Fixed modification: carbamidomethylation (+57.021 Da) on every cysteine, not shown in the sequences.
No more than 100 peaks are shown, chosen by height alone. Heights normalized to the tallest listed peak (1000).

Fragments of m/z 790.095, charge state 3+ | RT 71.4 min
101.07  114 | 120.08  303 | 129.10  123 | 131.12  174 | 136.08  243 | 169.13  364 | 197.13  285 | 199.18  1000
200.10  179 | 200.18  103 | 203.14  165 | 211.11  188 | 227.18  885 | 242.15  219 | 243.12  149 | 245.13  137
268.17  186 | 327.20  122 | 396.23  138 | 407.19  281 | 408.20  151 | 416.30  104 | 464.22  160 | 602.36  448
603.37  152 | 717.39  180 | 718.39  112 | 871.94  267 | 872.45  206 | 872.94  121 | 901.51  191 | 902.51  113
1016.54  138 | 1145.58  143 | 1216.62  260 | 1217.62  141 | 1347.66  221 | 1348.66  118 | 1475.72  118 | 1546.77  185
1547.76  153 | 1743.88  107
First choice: ILLQGTPVAQMAEDAIDGERLK
How sure: 0.99
PTMs: none
Elemental formula: C102H174N28O34S
Intensity explained: 75%
Bonds covered: 12 of 21
Protein: Complement C3 (C3, A0A9L0RG95)
Protein positions: 1053-1074
Neutral mass: 2367.263 Da
Ion assignments:
| m/z | ion |
|---|---|
| 416.30 | y3 |
| 602.36 | y5 |
| 717.39 | y6 |
| 901.51 | y8 |
| 1016.54 | y9 |
| 1145.58 | y10 |
| 1216.62 | y11 |
| 1347.66 | y12 |
| 1475.72 | y13 |
| 1546.77 | y14 |
| 871.94 | y16^2 |
| 227.18 | b2 |
| 129.10 | y1-18 |
| 199.18 | a2 |
| 169.13 | PV-28 internal |
| 197.13 | PV internal |
| 200.10 | AQ internal |
| 242.15 | LQ internal |
| 268.17 | PVA internal |
| 396.23 | PVAQ internal |
| 101.07 | imm(Q) |
| 200.18 | a2+i |
| 603.37 | y5+i |
| 718.39 | y6+i |
| 872.45 | y16^2+i |
| 902.51 | y8+i |
| 1217.62 | y11+i |
| 1348.66 | y12+i |
| 1547.76 | y14+i |

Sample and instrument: Organism: Equus caballus. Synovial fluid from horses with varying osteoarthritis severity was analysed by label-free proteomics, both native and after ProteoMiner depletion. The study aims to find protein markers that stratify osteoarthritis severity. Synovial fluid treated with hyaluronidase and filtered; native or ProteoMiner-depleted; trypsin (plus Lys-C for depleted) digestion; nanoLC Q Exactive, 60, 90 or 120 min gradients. Recorded for this sample: material: synovial fluid; extract: ProteoMiner depleted. The enzyme used for digestion was trypsin. Analysis was carried out on Q Exactive.